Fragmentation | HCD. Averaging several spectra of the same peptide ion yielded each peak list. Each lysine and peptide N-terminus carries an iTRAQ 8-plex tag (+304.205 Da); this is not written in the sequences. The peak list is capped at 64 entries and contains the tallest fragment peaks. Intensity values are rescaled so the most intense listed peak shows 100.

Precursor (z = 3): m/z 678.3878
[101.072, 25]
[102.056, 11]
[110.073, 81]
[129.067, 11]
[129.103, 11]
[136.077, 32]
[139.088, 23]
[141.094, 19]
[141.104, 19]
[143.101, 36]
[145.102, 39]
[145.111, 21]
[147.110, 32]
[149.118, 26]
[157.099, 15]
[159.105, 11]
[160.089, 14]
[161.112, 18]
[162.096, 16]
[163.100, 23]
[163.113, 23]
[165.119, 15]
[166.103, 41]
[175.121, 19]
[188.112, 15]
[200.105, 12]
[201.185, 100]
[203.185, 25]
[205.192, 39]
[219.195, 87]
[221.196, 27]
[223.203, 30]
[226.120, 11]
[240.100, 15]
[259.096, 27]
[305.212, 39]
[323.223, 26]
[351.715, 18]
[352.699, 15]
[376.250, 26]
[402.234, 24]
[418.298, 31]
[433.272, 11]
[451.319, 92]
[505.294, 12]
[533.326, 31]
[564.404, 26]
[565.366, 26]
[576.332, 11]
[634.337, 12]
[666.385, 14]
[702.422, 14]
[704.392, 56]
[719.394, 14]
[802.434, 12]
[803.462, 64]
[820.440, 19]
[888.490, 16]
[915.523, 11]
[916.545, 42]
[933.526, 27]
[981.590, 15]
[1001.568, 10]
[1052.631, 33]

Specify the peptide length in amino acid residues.
13 residues long.

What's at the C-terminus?
The residue is lysine (K).

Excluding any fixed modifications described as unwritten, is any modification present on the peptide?
Modifications to report: none.

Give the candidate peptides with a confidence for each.
LDADTLVIADHNK
P(correct): 0.99
Other possibilities: n/a

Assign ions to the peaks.
imm H	110.073
whole tag	305.212
y3^2+	351.715
b1	418.298
y1	451.319
b2	533.326
y2	565.366
y3	702.422
b4	719.394
b5-H2O	802.434
b5	820.440
y5	888.490
b6-H2O	915.523
b6	933.526
y6	1001.568

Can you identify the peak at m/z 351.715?
Ion: y3^2+. m/z: 351.715. Corresponds to the last 3 residues (HNK), charge 2+.

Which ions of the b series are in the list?
b1, b2, b4, b5 and b6.